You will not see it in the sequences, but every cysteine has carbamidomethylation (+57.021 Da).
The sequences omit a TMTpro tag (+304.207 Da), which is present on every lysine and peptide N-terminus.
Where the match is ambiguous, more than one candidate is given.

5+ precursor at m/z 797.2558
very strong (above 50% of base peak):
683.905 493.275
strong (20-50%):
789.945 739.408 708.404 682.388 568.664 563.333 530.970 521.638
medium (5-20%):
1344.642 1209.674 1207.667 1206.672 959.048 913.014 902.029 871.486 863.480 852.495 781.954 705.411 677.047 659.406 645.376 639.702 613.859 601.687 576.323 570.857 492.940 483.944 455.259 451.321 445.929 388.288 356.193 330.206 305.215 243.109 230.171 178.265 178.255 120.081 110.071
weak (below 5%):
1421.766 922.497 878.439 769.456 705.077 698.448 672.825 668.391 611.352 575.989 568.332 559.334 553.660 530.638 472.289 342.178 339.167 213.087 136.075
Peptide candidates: {"CKIDTHNIIVNQLVFPDPEKPCK": 0.99}
Formula: C154[13C]28H297N37[15N]8O48S2
Calculated monoisotopic mass: 3981.2326 Da
Mass error: +2.5 ppm
Cleavages seen: 16 of 22
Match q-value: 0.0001
Protein: ATPase GET3 (Get3, O54984)
Position in protein: 268-290
Stretches of unproven order: C1-D4, Q12-L13, P16-D17, P18-E19
Interpreted peaks: 110.071 is immonium H, 120.081 is immonium F, 213.087 is int(PD), 243.109 is int(NQ), 305.215 is whole tag, 342.178 is int(VNQ), 356.193 is int(NQL), 451.321 is y1, 455.259 is b6^3, 493.275 is b7^3, 530.970 is b8^3, 563.333 is b4^2, 568.664 is b9^3, 570.857 is y4^2, 575.989 is y9^3, 576.323 is y9^3 iso1, 601.687 is b10^3, 611.352 is y2, 613.859 is b5^2, 639.702 is b11^3, 659.406 is int(PEK), 682.388 is b6^2, 683.905 is y6^2, 708.404 is y3, 739.408 is b7^2, 789.945 is y8^2, 852.495 is b9^2, 863.480 is y9^2, 871.486 is int(PDPEK), 902.029 is b10^2, 913.014 is y10^2, 959.048 is b11^2, 1209.674 is b5-17, 1421.766 is b19^2

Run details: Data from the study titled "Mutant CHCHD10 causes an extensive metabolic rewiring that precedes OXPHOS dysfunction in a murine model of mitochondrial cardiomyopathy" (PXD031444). The specimen is from Mus musculus. Sample conditions: material: heart. Digest: trypsin. Spectra were recorded on Orbitrap Fusion Lumos using HCD fragmentation.